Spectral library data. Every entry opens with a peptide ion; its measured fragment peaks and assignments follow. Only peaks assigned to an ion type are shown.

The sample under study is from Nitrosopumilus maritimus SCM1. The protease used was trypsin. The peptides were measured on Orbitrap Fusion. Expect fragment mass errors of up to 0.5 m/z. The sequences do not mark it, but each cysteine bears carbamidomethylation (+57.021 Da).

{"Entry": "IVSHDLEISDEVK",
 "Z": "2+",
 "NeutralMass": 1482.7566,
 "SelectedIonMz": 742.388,
 "Mz": [130.15, 147.12, 185.14, 246.21, 592.86, 636.37, 733.37, 907.48, 932.58, 1047.59, 1271.66, 1272.67],
 "int": [38, 47, 69, 37, 40, 100, 68, 79, 36, 82, 48, 38],
 "ann": ["y1-NH3", "y1", "a2", "y2", "y10++", "y11++", "prec-H2O++", "b8", "y8", "y9", "y11", "y11 13C"]}
Reliability: 99%

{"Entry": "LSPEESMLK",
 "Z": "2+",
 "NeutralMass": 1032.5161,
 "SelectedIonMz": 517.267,
 "Mz": [129.19, 147.19, 173.21, 201.18, 417.30, 460.85, 478.39, 607.38, 608.35, 718.43, 736.41, 737.43, 833.49, 834.46, 920.51, 921.52],
 "int": [5, 9, 18, 29, 100, 6, 5, 13, 4, 6, 15, 8, 40, 19, 16, 10],
 "ann": ["y1-H2O", "y1", "a2", "b2", "y7++", "y8++", "y4", "y5", "y5 13C", "y6-H2O", "y6", "y6 13C", "y7", "y7 13C", "y8", "y8 13C"]}
Reliability: 99%